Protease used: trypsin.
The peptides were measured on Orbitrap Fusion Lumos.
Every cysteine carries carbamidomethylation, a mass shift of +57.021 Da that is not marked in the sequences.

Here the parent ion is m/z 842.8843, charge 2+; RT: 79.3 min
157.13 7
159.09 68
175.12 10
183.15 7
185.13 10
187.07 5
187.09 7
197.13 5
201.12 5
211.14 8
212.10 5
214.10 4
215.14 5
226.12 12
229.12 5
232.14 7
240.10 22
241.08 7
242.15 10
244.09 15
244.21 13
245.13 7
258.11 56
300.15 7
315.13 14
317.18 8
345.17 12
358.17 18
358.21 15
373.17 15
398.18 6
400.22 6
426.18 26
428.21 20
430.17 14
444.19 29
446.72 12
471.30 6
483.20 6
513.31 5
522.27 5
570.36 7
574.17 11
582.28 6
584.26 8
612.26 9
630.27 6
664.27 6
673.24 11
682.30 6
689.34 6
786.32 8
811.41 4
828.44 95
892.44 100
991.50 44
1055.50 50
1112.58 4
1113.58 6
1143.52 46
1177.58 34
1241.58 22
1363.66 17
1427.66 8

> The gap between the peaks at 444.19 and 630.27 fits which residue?
The peaks are 186.08 apart, matching tryptophan (W) with residue mass 186.08.

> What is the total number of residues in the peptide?
12 residues in total.

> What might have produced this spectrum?
1. EQWWYPLCM[+15.9949]SLR (0.99)

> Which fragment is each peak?
* 892.44 = y(7)
* 828.44 = y(7)-CH4SO
* 159.09 = immonium W
* 258.11 = b(2)
* 1055.50 = y(8)
* 991.50 = y(8)-CH4SO
* 1177.58 = y(9)-CH4SO
* 444.19 = b(3)
* 426.18 = b(3)-H2O
* 1241.58 = y(9)
* 240.10 = b(2)-H2O
* 1363.66 = y(10)-CH4SO
* 358.21 = y(3)-NH3
* 373.17 = int WW
* 446.72 = y(7) 2+
* 345.17 = int WW-CO
* 175.12 = y(1)
* 612.26 = b(4)-H2O
* 211.14 = int PL
* 1427.66 = y(10)
* 241.08 = b(2)-NH3
* 183.15 = int PL-CO
* 682.30 = y(5)
* 630.27 = b(4)
* 201.12 = int SL
* 522.27 = y(4)

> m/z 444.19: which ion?
The ion b(3) gives the peak at m/z 444.19; it corresponds to the first 3 residues (EQW), charge 1+.